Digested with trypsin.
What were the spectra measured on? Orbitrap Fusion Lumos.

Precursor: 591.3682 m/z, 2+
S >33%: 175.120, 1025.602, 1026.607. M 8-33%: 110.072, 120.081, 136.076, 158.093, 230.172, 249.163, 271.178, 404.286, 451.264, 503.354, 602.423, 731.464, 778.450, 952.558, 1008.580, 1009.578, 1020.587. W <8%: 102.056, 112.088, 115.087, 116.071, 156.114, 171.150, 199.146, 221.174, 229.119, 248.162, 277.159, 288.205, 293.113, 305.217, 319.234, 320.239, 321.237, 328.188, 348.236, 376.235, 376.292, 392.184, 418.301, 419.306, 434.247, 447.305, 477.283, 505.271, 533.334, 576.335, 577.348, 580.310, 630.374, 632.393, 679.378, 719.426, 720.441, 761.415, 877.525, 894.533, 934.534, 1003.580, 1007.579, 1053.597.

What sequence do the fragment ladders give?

Given a precursor m/z of 591.3682 and a charge of 2+, the neutral mass equals 1180.722 Da.

Stepping through the y ions from the C-terminus, beginning from water plus a proton (19.018):
y1 175.120: +156.102 = R
y2 288.205: +113.085 = L/I
y3 451.264: +163.059 = Y
y4 580.310: +129.046 = E
y5 679.378: +99.068 = V
y6 778.450: +99.072 = V
Remainder from the last y ion to MH+: 403.28 = V with the terminal +304.21

We read the b series from the N-terminus, starting from a proton (1.007):
b1 404.286: +403.279 = V with the terminal +304.21
b2 503.354: +99.068 = V
b3 602.423: +99.069 = V
b4 731.464: +129.041 = E
b5 894.533: +163.069 = Y
Subtract the last b ion from the whole peptide (MH+, less water): 269.19 = a gap (could be L/I + R, in either order)

This spectrum was matched to (+304.21)-VVVEYLR, which has a computed mass of 1180.714 Da. Note that the steps do not separate L from I.

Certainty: confident, 99%
Interpreted peaks: 102.056 [E immonium], 112.088 [R-NH3 immonium], 136.076 [Y immonium], 158.093 [y1-NH3+], 175.120 [y1+], 271.178 [y2-NH3+], 288.205 [y2+], 305.217 [cleaved tag], 328.188 [internal-VVE], 376.292 [a1+], 392.184 [internal-VEY], 404.286 [b1+], 434.247 [y3-NH3+], 451.264 [y3+], 503.354 [b2+], 505.271 [internal-VEYL], 580.310 [y4+], 602.423 [b3+], 679.378 [y5+], 731.464 [b4+], 761.415 [y6-NH3+], 778.450 [y6+], 894.533 [b5+]